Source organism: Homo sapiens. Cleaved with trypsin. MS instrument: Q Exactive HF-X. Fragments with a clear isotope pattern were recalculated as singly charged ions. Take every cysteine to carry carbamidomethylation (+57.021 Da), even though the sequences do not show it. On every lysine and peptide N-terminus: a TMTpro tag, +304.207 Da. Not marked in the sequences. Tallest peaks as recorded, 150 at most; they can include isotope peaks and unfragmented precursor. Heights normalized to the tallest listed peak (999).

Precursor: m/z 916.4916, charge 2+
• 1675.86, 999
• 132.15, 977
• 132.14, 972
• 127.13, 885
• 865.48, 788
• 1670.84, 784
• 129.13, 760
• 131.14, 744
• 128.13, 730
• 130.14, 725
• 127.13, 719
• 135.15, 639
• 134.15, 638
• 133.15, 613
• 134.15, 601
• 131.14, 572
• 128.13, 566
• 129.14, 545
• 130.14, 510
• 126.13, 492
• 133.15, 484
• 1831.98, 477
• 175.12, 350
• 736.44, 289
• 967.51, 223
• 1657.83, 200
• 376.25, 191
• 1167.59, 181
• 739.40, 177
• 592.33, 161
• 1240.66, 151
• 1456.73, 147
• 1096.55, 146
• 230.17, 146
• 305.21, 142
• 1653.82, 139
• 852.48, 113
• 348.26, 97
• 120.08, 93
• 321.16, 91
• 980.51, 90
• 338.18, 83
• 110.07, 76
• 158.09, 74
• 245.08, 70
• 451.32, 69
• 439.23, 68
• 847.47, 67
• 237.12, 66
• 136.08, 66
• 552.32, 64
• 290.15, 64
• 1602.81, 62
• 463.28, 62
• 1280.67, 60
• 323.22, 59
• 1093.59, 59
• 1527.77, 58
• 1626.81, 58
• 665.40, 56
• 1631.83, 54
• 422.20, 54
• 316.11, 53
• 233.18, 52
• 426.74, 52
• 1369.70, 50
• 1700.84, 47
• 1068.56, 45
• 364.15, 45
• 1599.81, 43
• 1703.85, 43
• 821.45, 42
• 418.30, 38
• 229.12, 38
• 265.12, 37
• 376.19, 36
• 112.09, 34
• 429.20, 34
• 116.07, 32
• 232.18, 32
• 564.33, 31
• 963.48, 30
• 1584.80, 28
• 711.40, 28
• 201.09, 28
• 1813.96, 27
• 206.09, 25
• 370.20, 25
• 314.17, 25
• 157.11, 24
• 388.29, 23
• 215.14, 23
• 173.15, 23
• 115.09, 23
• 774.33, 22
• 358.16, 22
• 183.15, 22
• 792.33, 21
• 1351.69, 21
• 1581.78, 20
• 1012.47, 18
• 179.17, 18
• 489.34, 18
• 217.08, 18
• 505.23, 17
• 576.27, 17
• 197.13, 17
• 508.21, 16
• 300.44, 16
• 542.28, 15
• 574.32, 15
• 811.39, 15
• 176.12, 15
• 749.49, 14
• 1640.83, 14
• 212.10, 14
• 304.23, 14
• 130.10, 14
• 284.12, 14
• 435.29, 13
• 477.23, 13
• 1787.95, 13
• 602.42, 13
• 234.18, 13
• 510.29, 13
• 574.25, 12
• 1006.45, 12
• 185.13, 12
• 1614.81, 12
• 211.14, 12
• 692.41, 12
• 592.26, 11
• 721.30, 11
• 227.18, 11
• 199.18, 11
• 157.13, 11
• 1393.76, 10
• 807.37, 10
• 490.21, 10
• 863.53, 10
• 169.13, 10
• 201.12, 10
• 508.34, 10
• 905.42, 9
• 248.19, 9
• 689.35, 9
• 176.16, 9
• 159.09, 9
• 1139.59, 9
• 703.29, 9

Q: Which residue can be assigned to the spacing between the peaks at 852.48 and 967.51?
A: The spacing of 115.03 matches aspartate (D), whose residue mass is 115.03.

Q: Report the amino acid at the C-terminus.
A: Arginine, written R.

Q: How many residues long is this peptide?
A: Its length is 13 residues.

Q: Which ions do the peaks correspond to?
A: 175.12 (y1); 338.18 (y2); 439.23 (y3); 552.32 (y4); 665.40 (y5); 736.44 (y6); 865.48 (y7); 980.51 (y8); 1093.59 (y9); 1240.66 (y10); 1369.70 (y11); 1456.73 (y12); 376.25 (b1); 463.28 (b2); 592.33 (b3); 739.40 (b4); 852.48 (b5); 967.51 (b6); 1096.55 (b7); 1167.59 (b8); 1280.67 (b9); 1393.76 (b10); 157.11 (y1-H2O); 158.09 (y1-NH3); 321.16 (y2-NH3); 422.20 (y3-NH3); 847.47 (y7-H2O); 963.48 (y8-NH3); 1351.69 (y11-H2O); 574.32 (b3-H2O); 348.26 (a1); 435.29 (a2); 564.33 (a3); 711.40 (a4); 1068.56 (a7); 1139.59 (a8); 1831.98 (precursor); 157.13 (int AL-CO); 185.13 (int AL); 197.13 (int LT-H2O); 199.18 (int LL-CO); 201.09 (int EA); 201.12 (int LD-CO); 215.14 (int LT); 217.08 (int SE); 227.18 (int LL); 229.12 (int LD); 237.12 (int TY-CO); 245.08 (int DE); 265.12 (int TY); 314.17 (int EAL); 316.11 (int DEA); 358.16 (int LDE); 364.15 (int SEF); 376.19 (int FLD); 429.20 (int LDEA); 477.23 (int SEFL); 505.23 (int EFLD); 112.09 (immonium R-NH3); 120.08 (immonium F); 136.08 (immonium Y); 305.21 (tag ion); 126.13 (tag reporter); 127.13 (tag reporter); 127.13 (tag reporter); 128.13 (tag reporter); 128.13 (tag reporter); 129.13 (tag reporter); 129.14 (tag reporter); 130.14 (tag reporter); 130.14 (tag reporter); 131.14 (tag reporter); 131.14 (tag reporter); 132.14 (tag reporter); 132.15 (tag reporter); 133.15 (tag reporter); 133.15 (tag reporter); 134.15 (tag reporter); 134.15 (tag reporter); 135.15 (tag reporter); 176.12 (y1+i)

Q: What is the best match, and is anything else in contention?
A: ASEFLDEALLTYR, firm

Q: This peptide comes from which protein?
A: Serine/threonine/tyrosine-interacting-like protein 2 (STYXL2, Q5VZP5), residues 206 to 218.

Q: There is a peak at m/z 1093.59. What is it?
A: m/z 1093.59: y9, the last 9 residues (LDEALLTYR), charge 1+.

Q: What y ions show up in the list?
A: y1, y2, y3, y4, y5, y6, y7, y8, y9, y10, y11 and y12.